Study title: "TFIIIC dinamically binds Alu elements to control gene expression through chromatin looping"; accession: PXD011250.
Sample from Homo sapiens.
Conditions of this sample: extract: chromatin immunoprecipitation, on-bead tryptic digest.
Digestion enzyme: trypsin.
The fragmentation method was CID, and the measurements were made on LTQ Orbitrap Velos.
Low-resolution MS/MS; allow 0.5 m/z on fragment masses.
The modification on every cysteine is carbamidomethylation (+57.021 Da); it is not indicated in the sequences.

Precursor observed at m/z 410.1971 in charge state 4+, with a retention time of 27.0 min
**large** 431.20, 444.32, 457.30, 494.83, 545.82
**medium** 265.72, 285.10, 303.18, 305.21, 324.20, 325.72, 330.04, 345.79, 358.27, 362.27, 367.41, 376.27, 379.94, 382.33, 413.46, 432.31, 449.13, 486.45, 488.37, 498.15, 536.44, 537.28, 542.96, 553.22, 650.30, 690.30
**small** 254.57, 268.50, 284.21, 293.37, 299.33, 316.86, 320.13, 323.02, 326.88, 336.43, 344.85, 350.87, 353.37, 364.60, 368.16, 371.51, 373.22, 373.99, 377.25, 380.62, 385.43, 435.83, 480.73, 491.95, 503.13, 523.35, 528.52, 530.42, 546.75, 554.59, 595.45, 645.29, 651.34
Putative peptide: YRESNTAGNDVFHK (near certain, 99%)
Modifications: none
Formula: C70H104N22O24
Calculated monoisotopic mass: 1636.7594 Da
Bonds covered: 9 of 13
Protein: Chloride intracellular channel protein 3 (CLIC3, O95833)
Stretches of unproven order: Y1-R2, A7-N9, H13-K14
Fragment annotation: y_2+ = 284.21; y_3+ = 431.20; y_4+ = 530.42; y_4++ = 265.72; y_5+ = 645.29; y_8++ = 444.32; y_9++ = 494.83; b_2+ = 320.13; b_3+ = 449.13; b_4+ = 536.44; b_5+ = 650.30; b_5++ = 325.72; b_6++ = 376.27; b_2-NH3+ = 303.18; b_9-H2O++ = 488.37; b_10-H2O++ = 545.82; y_3+ isotope = 432.31; b_5+ isotope = 651.34